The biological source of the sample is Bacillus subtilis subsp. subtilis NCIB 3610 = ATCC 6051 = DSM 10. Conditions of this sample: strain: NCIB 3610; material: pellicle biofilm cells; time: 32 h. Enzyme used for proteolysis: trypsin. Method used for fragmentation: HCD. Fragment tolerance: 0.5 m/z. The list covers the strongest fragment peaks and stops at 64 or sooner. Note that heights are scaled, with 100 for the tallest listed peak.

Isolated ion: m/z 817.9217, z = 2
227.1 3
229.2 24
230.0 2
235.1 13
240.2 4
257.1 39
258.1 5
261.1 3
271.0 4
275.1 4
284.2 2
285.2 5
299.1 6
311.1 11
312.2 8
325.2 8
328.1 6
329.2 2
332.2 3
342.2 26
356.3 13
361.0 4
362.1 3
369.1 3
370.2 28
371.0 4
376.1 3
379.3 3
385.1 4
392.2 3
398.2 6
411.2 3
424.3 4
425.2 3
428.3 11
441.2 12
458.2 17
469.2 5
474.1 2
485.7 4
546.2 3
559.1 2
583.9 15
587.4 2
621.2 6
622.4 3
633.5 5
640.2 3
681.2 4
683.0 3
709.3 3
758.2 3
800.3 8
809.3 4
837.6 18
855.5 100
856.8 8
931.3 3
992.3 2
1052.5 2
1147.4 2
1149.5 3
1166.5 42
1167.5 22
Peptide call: AGGAIVPVDPHYPADR
Probability: 99%
Alternative assignments: n/a
Explained intensity: 61%
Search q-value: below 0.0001
Source protein: Plipastatin synthase subunit D (ppsD, P94459)
Protein positions: 536-551
Organism: Bacillus subtilis
Stretches of unproven order: A1-A4, P7-V8, A14-R16
What each peak is:
227.1 3 none
229.2 24 a4
230.0 2 none
235.1 13 none
240.2 4 none
257.1 39 b4
258.1 5 none
261.1 3 none
271.0 4 none
275.1 4 none
284.2 2 none
285.2 5 none
299.1 6 none
311.1 11 none
312.2 8 none
325.2 8 none
328.1 6 none
329.2 2 none
332.2 3 none
342.2 26 a5
356.3 13 none
361.0 4 y3
362.1 3 none
369.1 3 none
370.2 28 b5
371.0 4 b5 M+1
376.1 3 none
379.3 3 none
385.1 4 none
392.2 3 none
398.2 6 none
411.2 3 none
424.3 4 none
425.2 3 none
428.3 11 none
441.2 12 y4-NH3
458.2 17 y4
469.2 5 b6
474.1 2 none
485.7 4 y8(2+)
546.2 3 none
559.1 2 none
583.9 15 y10(2+)
587.4 2 none
621.2 6 y5
622.4 3 y5 M+1
633.5 5 none
640.2 3 none
681.2 4 none
683.0 3 none
709.3 3 none
758.2 3 y6
800.3 8 none
809.3 4 none
837.6 18 none
855.5 100 y7
856.8 8 none
931.3 3 none
992.3 2 none
1052.5 2 y9-NH3
1147.4 2 none
1149.5 3 none
1166.5 42 y10
1167.5 22 y10 M+1